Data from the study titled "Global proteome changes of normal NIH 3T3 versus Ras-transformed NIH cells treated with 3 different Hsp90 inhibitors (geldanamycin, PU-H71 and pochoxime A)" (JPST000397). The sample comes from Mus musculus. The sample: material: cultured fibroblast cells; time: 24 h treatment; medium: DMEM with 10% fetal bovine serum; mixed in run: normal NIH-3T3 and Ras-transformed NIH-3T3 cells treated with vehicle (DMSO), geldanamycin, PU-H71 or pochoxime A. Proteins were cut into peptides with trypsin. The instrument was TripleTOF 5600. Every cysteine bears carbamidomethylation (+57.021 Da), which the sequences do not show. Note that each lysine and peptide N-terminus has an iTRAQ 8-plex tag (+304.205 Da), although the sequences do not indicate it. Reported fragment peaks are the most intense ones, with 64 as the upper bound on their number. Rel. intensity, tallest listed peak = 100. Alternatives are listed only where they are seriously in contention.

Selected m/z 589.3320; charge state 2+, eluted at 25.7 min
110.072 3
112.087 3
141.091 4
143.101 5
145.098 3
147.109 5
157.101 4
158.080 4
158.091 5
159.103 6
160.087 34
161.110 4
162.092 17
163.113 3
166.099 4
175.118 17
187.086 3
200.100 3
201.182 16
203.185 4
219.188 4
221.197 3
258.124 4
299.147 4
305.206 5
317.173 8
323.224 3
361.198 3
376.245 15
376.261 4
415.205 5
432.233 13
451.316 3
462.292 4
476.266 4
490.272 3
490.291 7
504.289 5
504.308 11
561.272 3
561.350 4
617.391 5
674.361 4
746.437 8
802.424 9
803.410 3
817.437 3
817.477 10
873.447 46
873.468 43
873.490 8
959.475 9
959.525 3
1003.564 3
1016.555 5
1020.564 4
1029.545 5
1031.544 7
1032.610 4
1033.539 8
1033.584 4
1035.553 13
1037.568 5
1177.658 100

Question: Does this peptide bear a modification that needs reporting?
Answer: No reportable modification.

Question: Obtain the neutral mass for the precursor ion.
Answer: Subtract 1.00728 from the m/z and multiply the result by 2: 1176.649 Da.

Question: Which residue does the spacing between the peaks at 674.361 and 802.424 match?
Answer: The match is glutamine (Q): gap 128.063, residue mass 128.059.

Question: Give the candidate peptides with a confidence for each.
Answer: AQLEAWR
Estimated probability: 99%
Alternative assignments: nothing close

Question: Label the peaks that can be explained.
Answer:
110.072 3 unassigned
112.087 3 imm(R-NH3)
141.091 4 unassigned
143.101 5 unassigned
145.098 3 unassigned
147.109 5 unassigned
157.101 4 unassigned
158.080 4 unassigned
158.091 5 y1-NH3
159.103 6 unassigned
160.087 34 unassigned
161.110 4 unassigned
162.092 17 unassigned
163.113 3 unassigned
166.099 4 unassigned
175.118 17 y1
187.086 3 unassigned
200.100 3 unassigned
201.182 16 unassigned
203.185 4 unassigned
219.188 4 unassigned
221.197 3 unassigned
258.124 4 unassigned
299.147 4 unassigned
305.206 5 unassigned
317.173 8 unassigned
323.224 3 unassigned
361.198 3 y2
376.245 15 b1
376.261 4 unassigned
415.205 5 y3-NH3
432.233 13 y3
451.316 3 unassigned
462.292 4 unassigned
476.266 4 unassigned
490.272 3 unassigned
490.291 7 unassigned
504.289 5 unassigned
504.308 11 b2
561.272 3 y4
561.350 4 unassigned
617.391 5 b3
674.361 4 y5
746.437 8 b4
802.424 9 y6
803.410 3 unassigned
817.437 3 unassigned
817.477 10 b5
873.447 46 unassigned
873.468 43 unassigned
873.490 8 unassigned
959.475 9 unassigned
959.525 3 unassigned
1003.564 3 b6
1016.555 5 unassigned
1020.564 4 unassigned
1029.545 5 unassigned
1031.544 7 unassigned
1032.610 4 unassigned
1033.539 8 unassigned
1033.584 4 unassigned
1035.553 13 unassigned
1037.568 5 unassigned
1177.658 100 precursor

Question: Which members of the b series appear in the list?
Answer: b1, b2, b3, b4, b5 and b6.

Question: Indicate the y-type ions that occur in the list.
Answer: y1, y2, y3, y4, y5 and y6.